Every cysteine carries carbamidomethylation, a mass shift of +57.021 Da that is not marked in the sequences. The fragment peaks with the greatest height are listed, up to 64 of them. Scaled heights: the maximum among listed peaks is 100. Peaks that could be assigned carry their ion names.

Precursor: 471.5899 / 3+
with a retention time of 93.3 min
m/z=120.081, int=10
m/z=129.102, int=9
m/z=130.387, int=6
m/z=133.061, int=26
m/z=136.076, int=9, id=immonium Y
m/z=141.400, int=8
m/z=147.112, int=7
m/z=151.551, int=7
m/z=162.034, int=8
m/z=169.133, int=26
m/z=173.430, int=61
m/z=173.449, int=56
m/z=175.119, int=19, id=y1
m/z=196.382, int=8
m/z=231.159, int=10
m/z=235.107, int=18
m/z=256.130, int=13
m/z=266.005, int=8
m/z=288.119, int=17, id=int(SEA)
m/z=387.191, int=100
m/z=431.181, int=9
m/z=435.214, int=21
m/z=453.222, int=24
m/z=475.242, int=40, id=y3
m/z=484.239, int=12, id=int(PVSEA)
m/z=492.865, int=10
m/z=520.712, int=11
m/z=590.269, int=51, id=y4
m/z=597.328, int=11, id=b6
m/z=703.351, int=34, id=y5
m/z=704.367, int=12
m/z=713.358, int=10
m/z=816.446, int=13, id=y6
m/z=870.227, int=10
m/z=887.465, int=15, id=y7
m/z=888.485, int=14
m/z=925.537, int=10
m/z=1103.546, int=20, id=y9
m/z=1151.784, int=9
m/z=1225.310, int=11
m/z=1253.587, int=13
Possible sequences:
1. LPVSEALLDYHR (99%)
Calculated monoisotopic mass: 1411.7460 Da; Share of listed intensity explained: 31%; Cleavages seen: 7 of 11; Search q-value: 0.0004; Order not fixed by the main ion series: L1-V3, S4-E5, Y10-H11

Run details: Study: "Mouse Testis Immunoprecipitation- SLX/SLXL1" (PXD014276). Sample species: Mus musculus. Recorded for this sample: material: testis lysate; treatment: SLX/SLXL1 antibody immunoprecipitation. enzyme=trypsin. The peptide ions were fragmented by HCD.